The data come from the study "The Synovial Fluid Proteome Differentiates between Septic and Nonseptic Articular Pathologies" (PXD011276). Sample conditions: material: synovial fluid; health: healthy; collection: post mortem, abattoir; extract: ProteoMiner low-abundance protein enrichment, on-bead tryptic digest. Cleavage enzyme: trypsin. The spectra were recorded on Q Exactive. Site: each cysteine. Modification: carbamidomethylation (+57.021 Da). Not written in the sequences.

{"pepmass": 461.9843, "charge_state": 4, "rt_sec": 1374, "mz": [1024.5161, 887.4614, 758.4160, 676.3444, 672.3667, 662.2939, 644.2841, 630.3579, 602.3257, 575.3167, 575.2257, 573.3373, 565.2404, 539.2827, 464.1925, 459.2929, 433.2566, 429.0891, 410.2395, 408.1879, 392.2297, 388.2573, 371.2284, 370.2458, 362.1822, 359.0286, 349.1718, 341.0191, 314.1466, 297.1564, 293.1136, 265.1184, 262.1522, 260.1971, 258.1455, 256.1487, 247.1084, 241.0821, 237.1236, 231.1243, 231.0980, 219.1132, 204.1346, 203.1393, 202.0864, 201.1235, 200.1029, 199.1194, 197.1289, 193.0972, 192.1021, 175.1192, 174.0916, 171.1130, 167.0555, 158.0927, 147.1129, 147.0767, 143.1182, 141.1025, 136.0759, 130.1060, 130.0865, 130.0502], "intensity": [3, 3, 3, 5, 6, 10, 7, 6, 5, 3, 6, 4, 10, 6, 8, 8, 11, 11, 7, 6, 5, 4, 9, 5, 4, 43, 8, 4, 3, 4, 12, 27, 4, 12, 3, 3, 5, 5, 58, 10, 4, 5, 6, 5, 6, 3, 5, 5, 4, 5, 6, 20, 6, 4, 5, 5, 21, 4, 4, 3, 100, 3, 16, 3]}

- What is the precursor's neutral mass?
  The m/z less the proton mass (1.00728), all multiplied by 4, is 1843.908 Da.

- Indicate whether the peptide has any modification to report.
  Negative.

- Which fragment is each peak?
  - y1 +K, 147.1129
- y2 +L, 260.1971
- y3 +Q, 388.2573
- y4 +A, 459.2929
- y5 +N, 573.3373
- y7 +AN, 758.4160
- y8 +E, 887.4614
- y9 +H, 1024.5161
- b2 +TY, 265.1184
- y1-NH3, 130.0865
- y3-H2O, 370.2458
- y3-NH3, 371.2284
- b2-H2O, 247.1084
- a2, 237.1236
- internal GL-CO, 143.1182
- internal GL, 171.1130
- internal AQ, 200.1029
- internal YE, 293.1136
- internal NAQ, 314.1466
- Y immonium, 136.0759

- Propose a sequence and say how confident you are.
  TYEEGLKHEANNAQLK
Match probability: 0.99

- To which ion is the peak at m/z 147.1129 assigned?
  m/z 147.1129 represents y1, namely the last residue (K), charge 1+.

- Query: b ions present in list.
  b2.

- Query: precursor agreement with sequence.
  Calculated m/z: 461.9839; error: +0.9 ppm.